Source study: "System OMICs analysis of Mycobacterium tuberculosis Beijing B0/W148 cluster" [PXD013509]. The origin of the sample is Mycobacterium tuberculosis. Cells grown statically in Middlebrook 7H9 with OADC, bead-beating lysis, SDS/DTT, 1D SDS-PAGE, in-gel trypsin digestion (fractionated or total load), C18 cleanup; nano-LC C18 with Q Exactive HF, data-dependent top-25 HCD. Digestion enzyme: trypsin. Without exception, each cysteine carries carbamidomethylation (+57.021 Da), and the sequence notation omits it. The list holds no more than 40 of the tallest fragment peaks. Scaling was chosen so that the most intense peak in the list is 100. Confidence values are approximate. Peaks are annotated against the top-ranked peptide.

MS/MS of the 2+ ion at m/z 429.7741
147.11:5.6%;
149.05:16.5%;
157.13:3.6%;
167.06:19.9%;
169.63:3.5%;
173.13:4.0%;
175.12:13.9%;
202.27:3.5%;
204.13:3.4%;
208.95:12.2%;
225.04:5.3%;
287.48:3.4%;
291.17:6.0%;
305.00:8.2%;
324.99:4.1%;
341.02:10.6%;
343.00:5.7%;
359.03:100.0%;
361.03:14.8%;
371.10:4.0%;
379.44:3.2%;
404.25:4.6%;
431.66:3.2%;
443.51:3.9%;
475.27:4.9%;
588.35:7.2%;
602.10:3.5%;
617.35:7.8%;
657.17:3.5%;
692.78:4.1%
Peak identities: 147.11: y1, 204.13: y2, 291.17: y3, 404.25: y4, 617.35: y6
Match: LKNVLSGK
Assignment confidence: probable, 90%
Alternatives: none found
Mass error: +0.2 ppm
Backbone bonds with an ion: 5 of 7
Source protein: Elongation factor P (efp, P9WNM3)
Location: 41-48